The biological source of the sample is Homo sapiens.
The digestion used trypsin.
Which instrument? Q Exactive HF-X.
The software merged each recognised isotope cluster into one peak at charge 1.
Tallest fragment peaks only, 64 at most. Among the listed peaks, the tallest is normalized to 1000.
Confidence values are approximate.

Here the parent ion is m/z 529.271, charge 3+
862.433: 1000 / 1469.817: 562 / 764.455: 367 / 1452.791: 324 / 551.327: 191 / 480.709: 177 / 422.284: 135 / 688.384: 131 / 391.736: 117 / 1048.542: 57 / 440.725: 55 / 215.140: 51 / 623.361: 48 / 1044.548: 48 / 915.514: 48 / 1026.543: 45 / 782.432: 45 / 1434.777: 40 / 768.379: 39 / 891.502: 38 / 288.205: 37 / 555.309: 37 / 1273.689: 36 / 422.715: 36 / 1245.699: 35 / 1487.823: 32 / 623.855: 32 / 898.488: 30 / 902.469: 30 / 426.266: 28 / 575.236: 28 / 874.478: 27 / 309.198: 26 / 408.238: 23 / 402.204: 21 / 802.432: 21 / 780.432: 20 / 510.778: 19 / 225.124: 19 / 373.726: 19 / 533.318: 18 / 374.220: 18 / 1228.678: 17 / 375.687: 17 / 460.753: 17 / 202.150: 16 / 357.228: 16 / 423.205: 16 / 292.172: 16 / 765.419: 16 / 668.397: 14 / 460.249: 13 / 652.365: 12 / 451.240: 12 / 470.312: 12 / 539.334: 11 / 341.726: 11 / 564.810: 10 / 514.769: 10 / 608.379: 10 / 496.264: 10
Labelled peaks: {"309.20": "y2 +QR(+6.02)", "422.28": "y3 +I", "551.33": "y4 +E", "688.38": "y5 +H", "802.43": "y6 +N", "915.51": "y7 +L", "1044.55": "y8 +E", "292.17": "y2-NH3", "533.32": "y4-H2O", "898.49": "y7-NH3", "1026.54": "y8-H2O", "1245.70": "y10-H3PO4", "623.36": "y10-H3PO4++", "225.12": "b2-H2O", "215.14": "a2"}
Suggested sequence: ELS(+79.97)K(+4.03)ELNHEIQR(+6.02)
Posterior probability: 0.99
Molecular formula: C57[13C]6H103[2H]4N20O25P
Calculated monoisotopic mass: 1584.7906 Da
Backbone bonds with an ion: 7 of 11
Protein: Lysine-specific demethylase 2B (KDM2B, Q8NHM5)
Protein positions: 949-960
Organism: Homo sapiens
Neutral mass: 1584.791 Da